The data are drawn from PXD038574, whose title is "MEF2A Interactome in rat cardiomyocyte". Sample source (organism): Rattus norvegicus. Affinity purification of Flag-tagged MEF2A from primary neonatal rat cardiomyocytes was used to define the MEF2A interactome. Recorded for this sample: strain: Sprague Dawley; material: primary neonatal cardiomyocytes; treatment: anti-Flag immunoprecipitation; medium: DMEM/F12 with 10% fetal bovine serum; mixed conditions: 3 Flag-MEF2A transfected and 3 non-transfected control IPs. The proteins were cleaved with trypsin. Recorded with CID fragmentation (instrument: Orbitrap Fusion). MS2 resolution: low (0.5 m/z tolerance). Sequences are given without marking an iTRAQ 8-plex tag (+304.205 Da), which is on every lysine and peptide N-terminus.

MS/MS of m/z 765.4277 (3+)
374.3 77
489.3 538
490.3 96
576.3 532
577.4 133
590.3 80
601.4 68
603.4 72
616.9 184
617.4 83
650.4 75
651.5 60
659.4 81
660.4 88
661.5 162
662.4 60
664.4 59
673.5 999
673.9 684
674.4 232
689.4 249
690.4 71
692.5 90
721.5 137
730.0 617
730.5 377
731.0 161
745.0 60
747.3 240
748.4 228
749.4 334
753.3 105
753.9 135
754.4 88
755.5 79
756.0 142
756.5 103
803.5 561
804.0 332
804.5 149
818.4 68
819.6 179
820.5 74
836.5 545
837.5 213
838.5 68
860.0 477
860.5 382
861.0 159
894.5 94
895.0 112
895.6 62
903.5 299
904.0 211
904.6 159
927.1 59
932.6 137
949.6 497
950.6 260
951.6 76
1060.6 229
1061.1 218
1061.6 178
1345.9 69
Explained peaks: 374.3: y3; 489.3: y4; 490.3: y4 13C; 576.3: y5; 577.4: y5 13C; 616.9: b9^2; 664.4: b10-18^2; 673.5: b10^2; 689.4: y6; 690.4: y6 13C; 730.0: b11^2; 803.5: b12^2; 818.4: y7-18; 819.6: b5; 820.5: b5 13C; 836.5: y7; 837.5: y7 13C; 860.0: b13^2; 903.5: b14^2; 932.6: b6; 949.6: y8; 950.6: y8 13C; 1060.6: b17^2; 1345.9: b10
Sequences that fit:
1. QATTIIADNIIFLSDQAR [firm]
Modified residues: only the fixed ones
Monoisotopic mass: 2293.2585 Da
Mass error: +1.2 ppm
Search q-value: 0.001
Species: Rattus norvegicus